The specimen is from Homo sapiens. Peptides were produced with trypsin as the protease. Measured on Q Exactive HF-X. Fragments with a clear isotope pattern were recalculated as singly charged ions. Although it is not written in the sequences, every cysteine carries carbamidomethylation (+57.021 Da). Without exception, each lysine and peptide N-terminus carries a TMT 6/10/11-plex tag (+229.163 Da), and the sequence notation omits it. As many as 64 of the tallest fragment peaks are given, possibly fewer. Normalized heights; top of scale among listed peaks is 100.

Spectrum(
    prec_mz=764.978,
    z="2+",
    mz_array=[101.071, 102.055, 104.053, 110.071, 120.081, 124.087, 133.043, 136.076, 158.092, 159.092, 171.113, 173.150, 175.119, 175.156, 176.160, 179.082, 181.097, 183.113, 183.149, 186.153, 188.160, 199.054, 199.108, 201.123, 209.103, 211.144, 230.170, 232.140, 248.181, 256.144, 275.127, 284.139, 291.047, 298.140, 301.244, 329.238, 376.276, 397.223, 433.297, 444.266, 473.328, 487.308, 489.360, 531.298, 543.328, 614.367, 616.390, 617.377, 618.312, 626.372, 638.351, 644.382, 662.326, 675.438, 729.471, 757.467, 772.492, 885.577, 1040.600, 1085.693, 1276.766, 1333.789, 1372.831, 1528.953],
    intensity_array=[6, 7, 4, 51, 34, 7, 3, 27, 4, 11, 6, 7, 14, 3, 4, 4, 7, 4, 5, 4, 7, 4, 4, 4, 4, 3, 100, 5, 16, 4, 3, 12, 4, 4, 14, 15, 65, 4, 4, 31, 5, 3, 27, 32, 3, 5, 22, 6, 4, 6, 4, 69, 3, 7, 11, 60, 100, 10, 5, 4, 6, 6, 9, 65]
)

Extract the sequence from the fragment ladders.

Precursor (2+) at m/z 764.978: neutral mass 1527.941 Da.

y series from the C-terminal end, starting value H2O + H+ (19.018):
y1 376.276: +357.258 = K(+229.16)
y2 489.360: +113.084 = L/I
y3 675.438: +186.078 = W
y4 772.492: +97.054 = P
y5 885.577: +113.085 = L/I
y7 1085.693: +200.116 = tentatively L/I + S, or T + V, order unknown
Last y ion to MH+: 443.26 = tentatively D + V, after taking off the terminal +229.16, order unknown

b series, N-terminal residue first, counted from a proton (1.007):
b1 329.238: +328.231 = V with the terminal +229.16
b2 444.266: +115.028 = D
b3 531.298: +87.032 = S
b4 644.382: +113.084 = L/I
b5 757.467: +113.085 = L/I
b7 1040.600: +283.133 = tentatively P + W, order unknown
From the last b ion to the whole peptide (MH+, less water): 470.34 = tentatively K(+229.16) + L/I, order unknown

The peptide comes out as VDSLIPWIK, calculated mass 1527.943 Da. The mass differences alone cannot distinguish L from I.

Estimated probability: 99%
Peak annotations: {"immonium W": 159.092, "int(SL-18)": 183.113, "int(IP-28)": 183.149, "int(SL)": 201.123, "int(IP)": 211.144, "cleaved tag": 230.170, "int(PW-28)": 256.144, "int(PW)": 284.139, "a1": 301.244, "b1": 329.238, "y1": 376.276, "int(IPW)": 397.223, "b2": 444.266, "y2": 489.360, "b3": 531.298, "a4": 616.390, "b4-18": 626.372, "b4": 644.382, "y3": 675.438, "a5": 729.471, "b5": 757.467, "y4": 772.492, "y5": 885.577, "b7": 1040.600, "y7": 1085.693, "p": 1528.953}